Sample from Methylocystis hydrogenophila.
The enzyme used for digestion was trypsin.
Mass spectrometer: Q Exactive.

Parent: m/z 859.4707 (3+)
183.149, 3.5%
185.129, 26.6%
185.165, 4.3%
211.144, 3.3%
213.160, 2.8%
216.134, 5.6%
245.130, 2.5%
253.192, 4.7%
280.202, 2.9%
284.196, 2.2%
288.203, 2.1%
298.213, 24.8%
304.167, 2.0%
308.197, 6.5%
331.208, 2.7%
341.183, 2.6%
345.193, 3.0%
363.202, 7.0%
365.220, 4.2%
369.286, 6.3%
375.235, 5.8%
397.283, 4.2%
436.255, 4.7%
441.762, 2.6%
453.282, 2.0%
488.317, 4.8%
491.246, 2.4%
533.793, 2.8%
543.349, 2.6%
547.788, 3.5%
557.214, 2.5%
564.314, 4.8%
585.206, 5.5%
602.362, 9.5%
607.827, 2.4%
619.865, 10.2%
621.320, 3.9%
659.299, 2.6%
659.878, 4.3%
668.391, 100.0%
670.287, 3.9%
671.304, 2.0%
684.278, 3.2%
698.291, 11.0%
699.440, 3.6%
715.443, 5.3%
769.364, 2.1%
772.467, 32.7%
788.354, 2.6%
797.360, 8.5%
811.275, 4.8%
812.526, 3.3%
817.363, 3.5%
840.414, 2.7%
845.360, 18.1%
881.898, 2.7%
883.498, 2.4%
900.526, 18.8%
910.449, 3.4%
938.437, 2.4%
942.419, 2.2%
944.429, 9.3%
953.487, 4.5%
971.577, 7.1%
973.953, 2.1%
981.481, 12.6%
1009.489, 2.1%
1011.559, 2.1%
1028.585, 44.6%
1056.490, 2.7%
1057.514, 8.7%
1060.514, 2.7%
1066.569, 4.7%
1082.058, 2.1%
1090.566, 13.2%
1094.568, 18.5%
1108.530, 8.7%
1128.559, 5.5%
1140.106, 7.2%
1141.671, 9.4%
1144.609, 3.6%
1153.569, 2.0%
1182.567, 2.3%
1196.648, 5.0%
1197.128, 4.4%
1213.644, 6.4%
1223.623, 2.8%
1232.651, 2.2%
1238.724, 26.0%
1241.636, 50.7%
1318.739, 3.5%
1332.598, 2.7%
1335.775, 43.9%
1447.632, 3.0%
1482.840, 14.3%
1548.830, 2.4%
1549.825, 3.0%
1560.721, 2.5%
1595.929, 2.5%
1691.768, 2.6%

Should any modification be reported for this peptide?
Reportable modification: yes; carbamidomethylation on C8.

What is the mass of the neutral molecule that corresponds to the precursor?
Multiplying (m/z − 1.00728) by 3 gives a neutral mass of 2575.390 Da.

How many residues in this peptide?
24 amino acid residues.

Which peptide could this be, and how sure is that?
1. LALVGETC(+57.02)HIFPPIGAQGLNLSLR (confidence 99%)

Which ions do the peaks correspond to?
y13²⁺ at 668.39, b11 at 1241.64, y10 at 1028.59, y13 at 1335.78, y7 at 772.47, b2 at 185.13, y12 at 1238.72, b3 at 298.21, y8 at 900.53, b10 at 1094.57, y14 at 1482.84, y20²⁺ at 1090.57, b9 at 981.48, y12²⁺ at 619.87, y5 at 602.36, y11 at 1141.67, y21²⁺ at 1140.11, int(PPI) at 308.20, a11 at 1213.64, a4 at 369.29, y3 at 375.24, y6 at 715.44, y22²⁺ at 1196.65, y4 at 488.32, int(PPIGAQ) at 564.31, a10 at 1066.57, int(PPIGA) at 436.26, a9 at 953.49, int(LV-CO) at 185.17, y13-NH3²⁺ at 659.88, b4 at 397.28, int(PPIG) at 365.22, b11²⁺ at 621.32, b10²⁺ at 547.79, y13-NH3 at 1318.74, int(PI-CO) at 183.15, int(PI) at 211.14, b14 iso1 at 1549.83, b3-H2O at 280.20, b11-H2O at 1223.62, int(LV) at 213.16, y8-H2O²⁺ at 441.76, y15 at 1595.93, int(FP) at 245.13, y8-NH3 at 883.50, b14 at 1548.83, b9²⁺ at 491.25, int(ALV) at 284.20, y10-NH3 at 1011.56, y2 at 288.20, y20-NH3²⁺ at 1082.06

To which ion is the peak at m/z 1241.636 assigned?
The peak at m/z 1241.636 belongs to b11, i.e. the first 11 residues (LALVGETCHIF), charge 1+.

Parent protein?
Ubiquinone biosynthesis protein UbiH (F7D13_14995, A0ABX6EL45, Methylocystis rosea), residues 289 to 312 (shared; other genes: 1).

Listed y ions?
y2, y3, y4, y5, y6, y7, y8, y10, y11, y12, y13, y14, y15, y20, y21 and y22.

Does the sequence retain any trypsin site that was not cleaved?
Count: 0.